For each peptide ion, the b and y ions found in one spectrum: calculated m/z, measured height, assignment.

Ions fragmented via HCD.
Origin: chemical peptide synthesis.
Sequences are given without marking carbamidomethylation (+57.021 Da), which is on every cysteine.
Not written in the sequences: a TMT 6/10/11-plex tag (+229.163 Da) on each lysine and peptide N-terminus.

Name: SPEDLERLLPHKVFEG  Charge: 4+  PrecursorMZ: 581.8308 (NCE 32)
205.082|3[y2] 317.202|6[b1] 352.150|8[y3] 451.219|3[y4]
506.282|56[b11+++] 521.798|13[y7++] 528.780|16[b7++] 543.298|13[b3]
556.333|70[y12+++] 578.340|54[y8++] 585.322|36[b8++] 594.675|19[y13+++]
625.368|89[b12+++] 641.864|100[b9++] 658.325|24[b4] 658.391|38[b13+++]
670.040|6[y15+++] 690.390|19[b10++] 707.414|17[b14+++] 777.454|13[y11++]
808.477|19[y5]

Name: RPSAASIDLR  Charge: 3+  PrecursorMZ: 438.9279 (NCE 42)
175.119|60[y1] 193.639|13[b1++] 242.166|4[b2++] 285.682|3[b3++]
288.203|100[y2] 321.200|3[b4++] 356.719|6[b5++] 386.271|2[b1]
400.235|18[b6++] 403.230|6[y3] 456.777|3[b7++] 514.290|19[b8++]
516.314|6[y4] 570.356|1[b3] 603.346|13[y5] 641.393|2[b4]
674.383|7[y6] 712.430|3[b5] 745.420|2[y7] 799.462|8[b6]
832.452|2[y8] 929.505|3[y9]

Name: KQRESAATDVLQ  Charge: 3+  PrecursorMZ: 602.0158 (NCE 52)
147.076|100[y1] 260.160|12[y2] 294.218|6[b1++] 358.247|3[b2++]
436.298|5[b3++] 500.819|5[b4++] 544.335|6[b5++] 579.853|14[b6++]
587.428|8[b1] 615.372|6[b7++] 665.896|6[b8++] 723.409|20[b9++]

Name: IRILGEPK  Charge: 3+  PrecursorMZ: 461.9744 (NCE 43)
237.168|37[y2++] 250.181|49[b2++] 306.723|4[b3++] 343.254|21[b1]
363.265|3[b4++] 376.276|63[y1] 391.776|8[b5++] 456.297|24[b6++]
473.328|100[y2] 499.355|6[b2] 504.824|6[b7++] 521.335|2[y7++]
602.371|2[y3] 612.439|1[b3] 659.393|13[y4] 772.477|5[y5]
782.545|4[b5] 885.561|3[y6] 911.588|9[b6]

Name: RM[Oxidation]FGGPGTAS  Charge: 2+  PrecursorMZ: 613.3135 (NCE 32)
106.050|7[y1] 177.087|17[y2] 278.135|4[y3] 386.271|11[b1]
397.713|9[b5++] 432.209|29[y5] 446.239|4[b6++] 474.750|16[b7++]
489.230|10[y6] 525.274|99[b8++] 533.307|3[b2] 546.252|3[y7]
560.792|100[b9++] 680.375|5[b3] 693.320|5[y8] 737.397|5[b4]
794.418|17[b5] 948.492|9[b7] 1049.540|10[b8]

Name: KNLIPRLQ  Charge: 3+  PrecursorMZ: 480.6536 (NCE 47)
147.076|24[y1] 257.161|1[y4++] 260.160|13[y2] 294.218|15[b1++]
351.239|77[b2++] 407.781|100[b3++] 416.262|3[y3] 464.323|31[b4++]
512.850|4[b5++] 513.314|37[y4] 587.428|4[b1] 626.398|7[y5]
701.471|8[b2] 739.482|4[y6] 814.555|6[b3] 853.525|9[y7]
927.639|2[b4]

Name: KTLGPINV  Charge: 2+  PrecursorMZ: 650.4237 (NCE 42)
118.086|1[y1] 232.129|8[y2] 429.794|100[b4++] 442.266|2[y4]
478.321|25[b5++] 499.287|1[y5] 534.863|15[b6++] 587.428|14[b1]
591.884|13[b7++] 688.476|10[b2] 801.560|7[b3] 858.581|15[b4]
955.634|1[b5] 1068.718|1[b6]

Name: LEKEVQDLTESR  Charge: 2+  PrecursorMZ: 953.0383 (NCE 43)
175.119|49[y1] 262.151|100[y2] 343.254|32[b1] 391.194|8[y3]
472.297|34[b2] 492.241|9[y4] 593.366|5[b6++] 605.325|86[y5]
650.879|52[b7++] 707.421|4[b8++] 720.352|8[y6] 829.555|7[b3]
848.411|3[y7] 947.479|8[y8] 958.597|13[b4] 1057.666|2[b5]
1076.522|3[y9] 1300.751|6[b7]

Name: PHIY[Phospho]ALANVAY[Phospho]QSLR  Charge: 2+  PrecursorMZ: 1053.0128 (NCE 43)
175.119|83[y1] 288.203|19[y2] 375.235|14[y3] 464.282|100[b2]
503.294|14[y4] 538.281|12[b7++] 577.366|36[b3] 644.836|10[b9++]
746.323|10[y5] 817.360|13[y6] 820.396|18[b4] 891.433|23[b5]
1004.517|14[b6] 1030.472|11[y8] 1075.554|10[b7] 1101.509|13[y9]
1189.597|10[b8] 1285.630|13[y11]

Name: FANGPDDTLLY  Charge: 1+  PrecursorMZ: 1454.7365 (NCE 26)
377.239|7[b1] 448.276|10[b2] 562.319|19[b3] 619.340|13[b4]
716.393|1[b5] 831.420|42[b6] 836.404|2[y7] 893.425|3[y8]
946.447|81[b7] 1007.468|3[y9] 1047.495|28[b8] 1078.505|5[y10]
1160.578|59[b9] 1273.663|100[b10]

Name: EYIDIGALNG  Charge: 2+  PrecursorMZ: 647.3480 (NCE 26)
190.082|15[y2] 303.166|6[y3] 431.225|1[y5] 522.276|2[b2]
544.309|1[y6] 635.360|6[b3] 750.387|31[b4] 863.471|18[b5]
920.493|36[b6] 991.530|100[b7] 1104.614|30[b8]